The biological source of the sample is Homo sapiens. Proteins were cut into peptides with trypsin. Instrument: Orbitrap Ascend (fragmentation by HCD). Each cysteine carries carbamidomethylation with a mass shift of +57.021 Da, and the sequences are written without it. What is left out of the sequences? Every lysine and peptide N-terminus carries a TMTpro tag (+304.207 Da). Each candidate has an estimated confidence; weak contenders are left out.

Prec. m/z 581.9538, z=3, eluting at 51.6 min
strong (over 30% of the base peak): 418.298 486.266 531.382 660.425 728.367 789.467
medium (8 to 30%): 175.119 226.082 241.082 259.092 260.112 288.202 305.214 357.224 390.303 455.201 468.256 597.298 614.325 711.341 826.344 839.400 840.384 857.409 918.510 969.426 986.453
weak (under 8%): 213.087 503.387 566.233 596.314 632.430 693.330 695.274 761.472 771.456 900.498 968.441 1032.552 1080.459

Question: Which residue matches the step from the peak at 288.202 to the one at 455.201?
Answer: The gap comes to 166.999. The residue that fits is serine (S) with phosphorylation, residue mass 166.998.

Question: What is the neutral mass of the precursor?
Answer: Applying (m/z − 1.00728) × 3 yields 1742.840 Da.

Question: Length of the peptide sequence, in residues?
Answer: 11 residues.

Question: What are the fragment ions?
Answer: 175.119 y1 | 241.082 int(EE-H2O) | 259.092 int(EE) | 288.202 y2 | 305.214 whole tag | 357.224 y3-H3PO4 | 390.303 a1 | 418.298 b1 | 455.201 y3 | 486.266 y4-H3PO4 | 503.387 a2 | 531.382 b2 | 566.233 y4-H2O | 614.325 y5-H3PO4 | 632.430 a3 | 660.425 b3 | 695.274 y5-NH3 | 728.367 y6-H3PO4 | 761.472 a4 | 771.456 b4-H2O | 789.467 b4 | 826.344 y6 | 857.409 y7-H3PO4 | 900.498 b5-H2O | 918.510 b5 | 986.453 y8-H3PO4 | 1032.552 b6

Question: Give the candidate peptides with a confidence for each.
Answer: LLEEENQES(+79.97)LR, very strong, 99%